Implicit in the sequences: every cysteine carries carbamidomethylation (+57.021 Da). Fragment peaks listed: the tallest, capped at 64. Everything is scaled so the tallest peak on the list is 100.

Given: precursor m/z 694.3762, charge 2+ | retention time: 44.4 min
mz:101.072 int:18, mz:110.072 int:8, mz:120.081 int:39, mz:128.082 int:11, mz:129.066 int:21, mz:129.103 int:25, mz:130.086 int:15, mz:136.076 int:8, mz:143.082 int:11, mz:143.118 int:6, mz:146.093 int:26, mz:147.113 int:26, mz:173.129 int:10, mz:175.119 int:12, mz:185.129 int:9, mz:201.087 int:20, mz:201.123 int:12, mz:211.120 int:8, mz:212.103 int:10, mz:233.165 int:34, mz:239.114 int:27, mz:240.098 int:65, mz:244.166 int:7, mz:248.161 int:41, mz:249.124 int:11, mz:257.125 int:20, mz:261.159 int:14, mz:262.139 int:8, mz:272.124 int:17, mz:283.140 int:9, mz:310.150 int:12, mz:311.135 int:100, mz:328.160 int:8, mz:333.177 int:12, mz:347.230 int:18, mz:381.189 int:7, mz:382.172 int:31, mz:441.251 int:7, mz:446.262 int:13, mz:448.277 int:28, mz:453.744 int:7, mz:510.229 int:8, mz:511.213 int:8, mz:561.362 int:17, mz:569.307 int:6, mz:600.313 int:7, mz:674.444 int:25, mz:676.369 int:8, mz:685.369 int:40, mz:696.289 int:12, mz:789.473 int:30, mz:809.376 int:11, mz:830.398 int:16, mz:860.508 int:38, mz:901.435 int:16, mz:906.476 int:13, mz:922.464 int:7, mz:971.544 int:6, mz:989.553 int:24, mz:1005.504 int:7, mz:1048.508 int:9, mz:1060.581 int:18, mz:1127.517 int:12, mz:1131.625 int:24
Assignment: QQAAEAN[Deamidated]LLTVTK (99%)
Modified residues: deamidation on N7; Formula: C59H102N16O22; Calculated mass: 1386.7355 Da; Precursor mass error: +1.7 ppm; Intensity explained: 68%; Bonds covered: 11 of 12; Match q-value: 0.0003; Measured neutral mass: 1386.738 Da
Fragment matches: 101.072: a1 | 129.103: y1-H2O | 130.086: y1-NH3 | 143.082: AA internal | 147.113: y1 | 173.129: TV-CO internal | 201.087: AE internal | 201.123: TV internal | 239.114: b2-H2O | 240.098: b2-NH3 | 248.161: y2 | 257.125: b2 | 272.124: AAE internal | 310.150: b3-H2O | 311.135: b3-NH3 | 328.160: b3 | 347.230: y3 | 381.189: b4-H2O | 382.172: b4-NH3 | 448.277: y4 | 510.229: b5-H2O | 511.213: b5-NH3 | 561.362: y5 | 674.444: y6 | 685.369: parent-H2O^2 | 696.289: b7-H2O | 789.473: y7 | 809.376: b8-H2O | 860.508: y8 | 922.464: b9-H2O | 971.544: y9-H2O | 989.553: y9 | 1060.581: y10 | 1131.625: y11

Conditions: The sample under study is from Myxococcus xanthus DK 1622. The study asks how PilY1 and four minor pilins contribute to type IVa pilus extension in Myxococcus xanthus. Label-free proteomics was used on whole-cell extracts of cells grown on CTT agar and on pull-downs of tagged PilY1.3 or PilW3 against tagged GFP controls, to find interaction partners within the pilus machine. Conditions of this sample: strain: DK1622 derivative. Protein cleavage by trypsin. Data were collected on Q Exactive.